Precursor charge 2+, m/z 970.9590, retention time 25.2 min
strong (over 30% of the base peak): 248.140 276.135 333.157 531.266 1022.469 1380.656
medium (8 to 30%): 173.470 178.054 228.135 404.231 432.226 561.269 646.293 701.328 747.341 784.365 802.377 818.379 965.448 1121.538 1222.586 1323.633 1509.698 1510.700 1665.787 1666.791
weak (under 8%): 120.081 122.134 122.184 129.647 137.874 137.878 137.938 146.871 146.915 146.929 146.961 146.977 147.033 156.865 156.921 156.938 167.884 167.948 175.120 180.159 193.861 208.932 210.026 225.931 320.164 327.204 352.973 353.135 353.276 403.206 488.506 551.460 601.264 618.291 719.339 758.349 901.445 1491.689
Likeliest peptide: [Carbamidomethyl]-AFGVEGTTVGFATDGANNR
Certainty: 70%
Neutral mass: 1939.903 Da
Annotated peaks: {"imm(F)": 120.081, "y1+": 175.120, "a2+": 248.140, "b2+": 276.135, "internal FAT": 320.164, "b3+": 333.157, "y3+": 403.206, "a4+": 404.231, "b4+": 432.226, "y5+": 531.266, "b5+": 561.269, "b6+": 618.291, "y6+": 646.293, "b7-H2O+": 701.328, "b7+": 719.339, "y7+": 747.341, "b8-H2O+": 802.377, "y8+": 818.379, "b9-H2O+": 901.445, "y9+": 965.448, "y10+": 1022.469, "y11+": 1121.538, "y12+": 1222.586, "y13+": 1323.633, "y14+": 1380.656, "y15-H2O+": 1491.689, "y15+": 1509.698, "y15+ iso1": 1510.700, "y17+": 1665.787, "y17+ iso1": 1666.791}

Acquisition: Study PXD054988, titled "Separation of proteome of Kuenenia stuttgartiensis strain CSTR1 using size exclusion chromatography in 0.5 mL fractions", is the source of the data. The sample originates from Candidatus Kuenenia stuttgartensis. Sample conditions: run type: fraction series; strain: CSTR1; material: cell extract; extract: size exclusion fraction F4 (0.5 mL); fraction: F4. Proteins were subjected to digestion with trypsin. How were the spectra acquired? On Orbitrap Fusion, using HCD.